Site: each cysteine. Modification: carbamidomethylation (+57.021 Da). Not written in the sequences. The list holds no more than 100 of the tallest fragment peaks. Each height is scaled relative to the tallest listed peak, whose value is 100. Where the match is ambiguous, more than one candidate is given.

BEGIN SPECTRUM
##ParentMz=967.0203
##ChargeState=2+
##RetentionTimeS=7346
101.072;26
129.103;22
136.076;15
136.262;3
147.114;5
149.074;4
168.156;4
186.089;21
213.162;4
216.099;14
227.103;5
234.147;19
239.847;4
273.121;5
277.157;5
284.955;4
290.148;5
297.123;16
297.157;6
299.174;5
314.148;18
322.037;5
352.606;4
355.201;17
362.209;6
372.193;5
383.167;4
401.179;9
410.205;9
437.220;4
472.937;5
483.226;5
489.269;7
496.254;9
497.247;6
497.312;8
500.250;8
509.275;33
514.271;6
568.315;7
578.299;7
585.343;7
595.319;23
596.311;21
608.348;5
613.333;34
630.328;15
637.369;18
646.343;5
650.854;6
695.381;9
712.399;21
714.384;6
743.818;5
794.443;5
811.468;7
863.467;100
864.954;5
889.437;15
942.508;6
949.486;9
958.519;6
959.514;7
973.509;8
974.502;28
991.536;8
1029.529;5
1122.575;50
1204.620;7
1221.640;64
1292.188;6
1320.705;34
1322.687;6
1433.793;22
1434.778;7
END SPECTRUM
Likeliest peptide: VSQGQLVVMQPEKFQSK, very high, 99%
Matched intensity: 77%
Marked peaks:
mz,ion
101.072,imm Q
129.103,y1-H2O
147.114,y1
186.089,int. QG
213.162,int. LV
216.099,int. SQ
227.103,int. PE
234.147,y2
273.121,int. SQG
297.157,b3-H2O
299.174,int. GQL
314.148,int. QGQ
355.201,int. PEK
362.209,y3
372.193,b4
401.179,int. SQGQ
483.226,b5-NH3
500.250,b5
509.275,y4
585.343,a6
595.319,b6-H2O
596.311,b6-NH3
613.333,b6
630.328,int. PEKFQ
637.369,y5
695.381,b7-NH3
712.399,b7
794.443,b8-NH3
811.468,b8
863.467,y7
864.954,y15-H2O^2+
942.508,b9
958.519,precursor-NH3^2+
973.509,y8-H2O
974.502,y8-NH3
991.536,y8
1122.575,y9
1204.620,y10-NH3
1221.640,y10
1320.705,y11
1433.793,y12

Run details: The sample was taken from Homo sapiens. Protease: trypsin. Fragmentation method: HCD.